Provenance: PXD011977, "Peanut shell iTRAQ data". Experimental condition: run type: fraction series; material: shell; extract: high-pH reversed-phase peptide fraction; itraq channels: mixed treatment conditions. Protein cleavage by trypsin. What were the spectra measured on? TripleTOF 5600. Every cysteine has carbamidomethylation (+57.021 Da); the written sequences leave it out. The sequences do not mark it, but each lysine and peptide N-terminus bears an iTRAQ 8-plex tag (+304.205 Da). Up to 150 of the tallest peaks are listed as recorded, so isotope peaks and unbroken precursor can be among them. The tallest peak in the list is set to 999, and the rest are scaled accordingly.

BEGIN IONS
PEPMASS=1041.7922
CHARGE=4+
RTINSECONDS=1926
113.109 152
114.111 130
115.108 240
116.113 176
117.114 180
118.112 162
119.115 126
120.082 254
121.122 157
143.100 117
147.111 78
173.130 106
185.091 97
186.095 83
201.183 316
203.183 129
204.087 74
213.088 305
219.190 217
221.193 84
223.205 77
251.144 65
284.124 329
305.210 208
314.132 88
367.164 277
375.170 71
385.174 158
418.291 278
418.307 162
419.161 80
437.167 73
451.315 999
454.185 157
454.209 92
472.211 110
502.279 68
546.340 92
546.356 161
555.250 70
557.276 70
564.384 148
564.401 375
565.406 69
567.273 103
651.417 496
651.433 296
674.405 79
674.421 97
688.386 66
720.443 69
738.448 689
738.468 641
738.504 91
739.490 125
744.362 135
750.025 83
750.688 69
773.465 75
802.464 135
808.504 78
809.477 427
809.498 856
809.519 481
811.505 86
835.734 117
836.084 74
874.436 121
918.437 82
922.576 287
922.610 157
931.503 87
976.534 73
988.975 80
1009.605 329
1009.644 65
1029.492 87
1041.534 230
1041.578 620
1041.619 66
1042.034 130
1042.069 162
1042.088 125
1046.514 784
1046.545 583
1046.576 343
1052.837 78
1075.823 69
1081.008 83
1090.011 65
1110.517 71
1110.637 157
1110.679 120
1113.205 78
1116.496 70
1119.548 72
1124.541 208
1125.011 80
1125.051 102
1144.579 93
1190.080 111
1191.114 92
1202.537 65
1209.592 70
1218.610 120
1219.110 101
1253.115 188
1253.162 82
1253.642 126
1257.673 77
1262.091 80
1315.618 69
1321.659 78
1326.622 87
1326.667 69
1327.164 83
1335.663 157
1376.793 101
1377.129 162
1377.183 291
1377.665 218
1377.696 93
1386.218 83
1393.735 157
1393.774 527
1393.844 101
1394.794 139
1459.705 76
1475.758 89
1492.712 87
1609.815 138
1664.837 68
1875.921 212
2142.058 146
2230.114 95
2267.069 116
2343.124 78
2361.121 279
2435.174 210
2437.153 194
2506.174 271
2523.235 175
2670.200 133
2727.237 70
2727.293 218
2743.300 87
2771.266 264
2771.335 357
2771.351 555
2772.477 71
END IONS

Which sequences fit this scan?
LQQQEDPLSHEHETTTSLGSFTPDATSIASSIK
Conf.: very high

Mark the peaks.
451.315 y1, 809.498 y5, 738.468 y4, 1046.545 b6, 1393.774 y11, 564.401 y2, 2771.335 b22, 284.124 internal PDA, 1009.605 y7, 213.088 internal DP, 651.433 y3, 1377.183 b22-H2O^2, 922.576 y6, 2361.121 b18-H2O, 418.291 b1, 2506.174 b20-NH3, 115.108 reporter, 1377.665 b22-NH3^2, 1875.921 b13, 305.210 intact tag, 1124.541 b17-H2O^2, 1253.115 b20-H2O^2, 117.114 reporter, 116.113 reporter, 2523.235 b20, 118.112 reporter, 546.356 b2, 385.174 internal TPDA, 121.122 reporter, 1335.663 b21^2, 113.109 reporter, 1609.815 b11, 802.464 b4, 114.111 reporter, 119.115 reporter, 1110.679 y8, 1218.610 b19^2, 1190.080 b18^2, 1125.051 b17-H2O^2 M+1, 1219.110 b19^2 M+1, 185.091 internal DP-CO, 674.421 b3, 1377.696 b22-H2O^2 M+1, 314.132 internal TPD, 1326.622 b21-H2O^2, 931.503 b5, 1081.008 b16-H2O^2, 988.975 b14^2, 1262.091 b20^2, 1125.011 b17-NH3^2, 1209.592 b19-H2O^2, 565.406 y2 M+1, 720.443 y4-H2O, 1326.667 b9-NH3, 688.386 y11-H2O^2, 1090.011 b16^2

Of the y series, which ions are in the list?
y1, y2, y3, y4, y5, y6, y7, y8 and y11.

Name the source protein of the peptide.
Alpha-1,4 glucan phosphorylase (Ahy_A10g047551, A0A445B2U3), residues 79 to 111.

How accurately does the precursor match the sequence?
Theory gives m/z 1041.7853; the error is then +6.6 ppm.

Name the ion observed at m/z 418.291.
mz=418.291; ion=b1; description=the first residue (L), charge 1+